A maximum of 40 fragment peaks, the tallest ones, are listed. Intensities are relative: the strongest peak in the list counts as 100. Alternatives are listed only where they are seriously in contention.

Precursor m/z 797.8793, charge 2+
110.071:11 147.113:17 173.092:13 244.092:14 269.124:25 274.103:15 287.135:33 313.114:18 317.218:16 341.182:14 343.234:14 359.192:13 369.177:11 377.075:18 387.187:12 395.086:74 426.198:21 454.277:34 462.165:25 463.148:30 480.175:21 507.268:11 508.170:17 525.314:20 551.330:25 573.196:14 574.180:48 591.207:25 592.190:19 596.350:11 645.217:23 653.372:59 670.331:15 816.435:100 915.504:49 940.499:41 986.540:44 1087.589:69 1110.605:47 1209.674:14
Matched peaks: 147.113 [y1], 317.218 [y3], 454.277 [y4], 525.314 [y5], 596.350 [y6], 653.372 [y7], 816.435 [y8], 915.504 [y9], 986.540 [y10], 1087.589 [y11], 244.092 [b2], 395.086 [b3], 508.170 [b4], 377.075 [b3-H2O], 591.207 [b5-H2O], 592.190 [b5-NH3], 480.175 [a4], 173.092 [internal TA], 110.071 [immonium H]
Rank 1: QDC(triox)ITAVYGAAHGIK [probable, 90%]
Mods: trioxidation on C3 | Molecular formula: C67H107N19O24S | Calculated mass: 1593.7457 Da | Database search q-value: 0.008 | Source protein: Pyrophosphate--fructose 6-phosphate 1-phosphotransferase (pfp, A3DCA6) | Residues: 34-48 | Species: Acetivibrio thermocellus | Neutral mass: 1593.744 Da | Residues the ladder does not order: Q1-D2, G13-I14

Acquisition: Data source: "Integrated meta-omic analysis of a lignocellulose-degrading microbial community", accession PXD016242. Recorded for this sample: organism: SEM1b microbial consortium (Ruminiclostridium thermocellum, Coprothermobacter proteolyticus, Methanothermobacter thermautotrophicus and others); material: cells from culture; medium: spruce cellulose medium; time: 13 h. Proteolysis: trypsin. For these measurements the instrument was Q Exactive and fragmentation was done by HCD.